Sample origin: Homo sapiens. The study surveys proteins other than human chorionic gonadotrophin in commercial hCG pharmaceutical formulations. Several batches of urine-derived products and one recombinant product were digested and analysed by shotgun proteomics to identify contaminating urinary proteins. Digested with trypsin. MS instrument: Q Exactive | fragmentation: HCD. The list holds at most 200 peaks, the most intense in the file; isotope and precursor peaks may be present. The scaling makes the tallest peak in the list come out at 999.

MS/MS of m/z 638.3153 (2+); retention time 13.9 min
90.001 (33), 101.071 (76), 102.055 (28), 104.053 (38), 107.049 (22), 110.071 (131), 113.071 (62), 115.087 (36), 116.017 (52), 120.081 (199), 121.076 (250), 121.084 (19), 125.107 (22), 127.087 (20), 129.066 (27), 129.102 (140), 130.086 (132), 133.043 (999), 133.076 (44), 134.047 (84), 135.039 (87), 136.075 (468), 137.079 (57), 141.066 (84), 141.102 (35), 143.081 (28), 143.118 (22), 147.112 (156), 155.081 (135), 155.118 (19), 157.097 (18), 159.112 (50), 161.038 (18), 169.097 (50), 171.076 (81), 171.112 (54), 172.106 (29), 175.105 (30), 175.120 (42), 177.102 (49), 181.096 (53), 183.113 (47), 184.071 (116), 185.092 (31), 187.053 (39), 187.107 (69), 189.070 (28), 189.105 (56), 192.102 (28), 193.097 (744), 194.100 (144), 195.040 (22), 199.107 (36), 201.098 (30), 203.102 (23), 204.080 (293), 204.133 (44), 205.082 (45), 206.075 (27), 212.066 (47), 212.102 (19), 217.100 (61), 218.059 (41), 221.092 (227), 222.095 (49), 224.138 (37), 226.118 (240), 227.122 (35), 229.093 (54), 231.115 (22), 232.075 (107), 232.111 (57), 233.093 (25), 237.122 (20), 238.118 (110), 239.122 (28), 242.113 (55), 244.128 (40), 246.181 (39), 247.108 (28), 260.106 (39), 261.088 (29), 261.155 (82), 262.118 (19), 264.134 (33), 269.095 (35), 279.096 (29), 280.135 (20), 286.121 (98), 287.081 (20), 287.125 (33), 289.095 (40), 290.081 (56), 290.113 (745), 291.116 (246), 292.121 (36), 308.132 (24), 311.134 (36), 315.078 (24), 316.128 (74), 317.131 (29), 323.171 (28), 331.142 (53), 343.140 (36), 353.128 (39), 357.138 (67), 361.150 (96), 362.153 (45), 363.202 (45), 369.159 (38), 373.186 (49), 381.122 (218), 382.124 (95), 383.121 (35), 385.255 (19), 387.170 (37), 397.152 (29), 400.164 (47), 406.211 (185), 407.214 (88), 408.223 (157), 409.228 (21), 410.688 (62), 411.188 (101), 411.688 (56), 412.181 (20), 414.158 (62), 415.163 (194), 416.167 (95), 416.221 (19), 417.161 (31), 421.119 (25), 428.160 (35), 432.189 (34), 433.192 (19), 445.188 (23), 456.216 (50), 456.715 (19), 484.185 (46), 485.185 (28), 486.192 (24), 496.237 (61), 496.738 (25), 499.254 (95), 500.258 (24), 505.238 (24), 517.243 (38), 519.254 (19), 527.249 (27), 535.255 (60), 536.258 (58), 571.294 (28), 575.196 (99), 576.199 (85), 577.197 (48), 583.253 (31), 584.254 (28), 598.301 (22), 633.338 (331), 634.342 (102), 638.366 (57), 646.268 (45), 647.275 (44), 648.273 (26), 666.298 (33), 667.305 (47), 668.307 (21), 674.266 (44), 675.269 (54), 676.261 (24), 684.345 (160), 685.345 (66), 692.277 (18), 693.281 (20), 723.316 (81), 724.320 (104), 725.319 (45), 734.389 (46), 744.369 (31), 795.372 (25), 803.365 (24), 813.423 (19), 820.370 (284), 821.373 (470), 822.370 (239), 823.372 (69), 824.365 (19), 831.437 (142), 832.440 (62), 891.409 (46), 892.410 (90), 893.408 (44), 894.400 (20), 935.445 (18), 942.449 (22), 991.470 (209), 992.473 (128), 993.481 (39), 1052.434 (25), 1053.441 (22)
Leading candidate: LCNNPTPQFGGK, highly likely, 90%
Mods: none
Precursor mass error: +6.5 ppm
Matched intensity: 14%
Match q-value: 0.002
Protein match: Thrombospondin-1 (THBS1, P07996)
Location: 518-529
Protein's organism: Homo sapiens
Precursor neutral mass: 1274.616 Da
Order taken from the database: L1-C2, P7-Q8
Matched peaks: 101.071 (imm Q), 120.081 (imm F), 121.084 (imm F isotope), 129.102 (y1-H2O), 130.086 (y1-NH3), 147.112 (y1), 187.107 (y2-NH3), 189.105 (a2), 204.133 (y2), 217.100 (b2), 244.128 (y3-NH3), 261.155 (y3), 331.142 (b3), 408.223 (y4), 409.228 (y4 isotope), 416.221 (y8 2+), 428.160 (b4-NH3), 445.188 (b4), 519.254 (y5-NH3), 633.338 (y6), 634.342 (y6 isotope), 723.316 (b7-NH3), 734.389 (y7), 813.423 (y8-H2O), 831.437 (y8), 832.440 (y8 isotope)